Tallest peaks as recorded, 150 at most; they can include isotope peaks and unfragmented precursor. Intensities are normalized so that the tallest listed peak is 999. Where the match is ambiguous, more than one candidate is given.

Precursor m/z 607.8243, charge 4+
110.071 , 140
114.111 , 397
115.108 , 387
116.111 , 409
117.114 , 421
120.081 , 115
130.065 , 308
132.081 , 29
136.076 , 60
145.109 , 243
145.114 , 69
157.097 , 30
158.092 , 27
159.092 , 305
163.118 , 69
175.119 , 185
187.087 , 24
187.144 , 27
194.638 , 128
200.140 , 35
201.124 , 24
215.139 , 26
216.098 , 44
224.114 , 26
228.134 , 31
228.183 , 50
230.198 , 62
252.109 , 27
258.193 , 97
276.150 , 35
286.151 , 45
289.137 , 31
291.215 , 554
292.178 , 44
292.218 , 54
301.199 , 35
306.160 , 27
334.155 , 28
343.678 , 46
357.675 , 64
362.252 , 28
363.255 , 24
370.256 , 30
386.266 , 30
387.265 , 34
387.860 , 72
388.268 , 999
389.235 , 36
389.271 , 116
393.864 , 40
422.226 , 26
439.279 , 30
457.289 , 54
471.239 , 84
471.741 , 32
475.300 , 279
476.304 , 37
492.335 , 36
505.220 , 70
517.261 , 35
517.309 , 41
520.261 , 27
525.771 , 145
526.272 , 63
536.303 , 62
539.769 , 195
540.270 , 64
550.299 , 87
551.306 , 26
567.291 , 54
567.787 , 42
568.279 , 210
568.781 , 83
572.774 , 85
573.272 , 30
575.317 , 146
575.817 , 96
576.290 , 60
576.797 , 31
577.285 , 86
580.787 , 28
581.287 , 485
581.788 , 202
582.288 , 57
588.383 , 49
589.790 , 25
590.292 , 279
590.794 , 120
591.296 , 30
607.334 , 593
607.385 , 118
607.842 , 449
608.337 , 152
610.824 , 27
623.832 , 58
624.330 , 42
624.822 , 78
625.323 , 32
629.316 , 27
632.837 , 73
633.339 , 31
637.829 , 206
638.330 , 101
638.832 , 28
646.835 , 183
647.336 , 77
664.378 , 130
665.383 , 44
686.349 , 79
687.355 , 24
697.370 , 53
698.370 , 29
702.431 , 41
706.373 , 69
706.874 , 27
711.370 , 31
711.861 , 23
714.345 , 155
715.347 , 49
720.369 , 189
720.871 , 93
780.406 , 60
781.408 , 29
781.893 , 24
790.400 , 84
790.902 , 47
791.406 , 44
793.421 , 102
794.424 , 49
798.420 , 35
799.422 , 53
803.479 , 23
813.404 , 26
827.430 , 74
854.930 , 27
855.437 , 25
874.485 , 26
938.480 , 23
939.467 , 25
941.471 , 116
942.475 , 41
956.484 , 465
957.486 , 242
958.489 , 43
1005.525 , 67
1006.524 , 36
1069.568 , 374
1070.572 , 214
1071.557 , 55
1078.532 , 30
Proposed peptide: (+144.10)-FNGGGHINHTIFWTNLSPK(+144.10) (0.99)
Chemical formula: C107[13C]6H166N30[15N]2O28
Share of listed intensity explained: 55%
Bond coverage: 16 of 18
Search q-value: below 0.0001
From protein: Superoxide dismutase [Mn], mitochondrial (Sod2, P09671)
Residues: 90-108
Organism: Mus musculus
Order not shown by the fragments: N2-G4
Ions assigned: 291.22 y(1); 388.27 y(2); 194.64 y(2)++; 475.30 y(3); 588.38 y(4); 702.43 y(5); 803.48 y(6); 292.18 b(1); 520.26 b(4); 577.29 b(5); 714.35 b(6); 357.68 b(6)++; 827.43 b(7); 941.47 b(8); 471.24 b(8)++; 1078.53 b(9); 539.77 b(9)++; 590.29 b(10)++; 393.86 b(10)+++; 646.84 b(11)++; 720.37 b(12)++; 813.40 b(13)++; 576.29 b(14)+++; 370.26 y(2)-H2O; 457.29 y(3)-H2O; 581.29 b(10)-H2O++; 637.83 b(11)-H2O++; 711.37 b(12)-H2O++; 711.86 b(12)-NH3++; 854.93 b(14)-H2O++; 686.35 a(6); 187.14 int. TI-CO; 200.14 int. IN-CO; 201.12 int. LS; 215.14 int. TI; 216.10 int. TN; 224.11 int. NH-CO; 228.13 int. IN; 252.11 int. NH; 306.16 int. FW-CO; 334.16 int. FW; 110.07 immonium H; 120.08 immonium F; 159.09 immonium W; 145.11 whole tag; 114.11 reporter ion; 115.11 reporter ion; 116.11 reporter ion; 117.11 reporter ion; 292.22 y(1) M+1; 389.27 y(2) M+1; 471.74 b(8)++ M+1; 476.30 y(3) M+1; 540.27 b(9)++ M+1; 581.79 b(10)-H2O++ M+1; 582.29 b(10)-H2O++ M+2; 590.79 b(10)++ M+1; 591.30 b(10)++ M+2; 638.33 b(11)-H2O++ M+1; 638.83 b(11)-H2O++ M+2; 647.34 b(11)++ M+1; 687.36 a(6) M+1; 715.35 b(6) M+1; 720.87 b(12)++ M+1; 855.44 b(14)-H2O++ M+1; 942.48 b(8) M+1

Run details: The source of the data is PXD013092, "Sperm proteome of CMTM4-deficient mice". Sampled organism(s): Mus musculus. Digested with trypsin. Data acquired on Q Exactive.